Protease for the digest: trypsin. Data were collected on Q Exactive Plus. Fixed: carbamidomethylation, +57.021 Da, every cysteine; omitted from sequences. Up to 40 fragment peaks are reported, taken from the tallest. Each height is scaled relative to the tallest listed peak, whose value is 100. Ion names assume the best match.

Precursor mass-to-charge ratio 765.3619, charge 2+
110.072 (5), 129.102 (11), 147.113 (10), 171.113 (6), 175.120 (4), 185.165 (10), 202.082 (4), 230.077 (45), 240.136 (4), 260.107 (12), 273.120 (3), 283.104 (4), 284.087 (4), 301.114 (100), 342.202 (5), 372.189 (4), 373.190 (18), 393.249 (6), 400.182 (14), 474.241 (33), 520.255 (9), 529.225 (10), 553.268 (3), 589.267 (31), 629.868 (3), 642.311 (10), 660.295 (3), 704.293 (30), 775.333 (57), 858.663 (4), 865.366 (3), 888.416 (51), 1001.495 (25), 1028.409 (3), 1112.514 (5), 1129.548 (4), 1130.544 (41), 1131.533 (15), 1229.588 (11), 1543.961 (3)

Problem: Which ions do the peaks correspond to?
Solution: internal-AV = 171.113, y1 = 175.120, a2 = 202.082, b2 = 230.077, a3 = 273.120, b3-H2O = 283.104, b3-NH3 = 284.087, b3 = 301.114, internal-VEI = 342.202, a4 = 372.189, b4 = 400.182, y4 = 474.241, b5 = 529.225, y5 = 589.267, b6 = 642.311, y6 = 704.293, y7 = 775.333, y8 = 888.416, y9 = 1001.495, y10 = 1130.544

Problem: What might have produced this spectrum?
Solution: NDAVEIIAN[Deamidated]DQGNR
Assignment confidence: very strong, 99%

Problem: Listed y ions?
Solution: y1, y4, y5, y6, y7, y8, y9 and y10.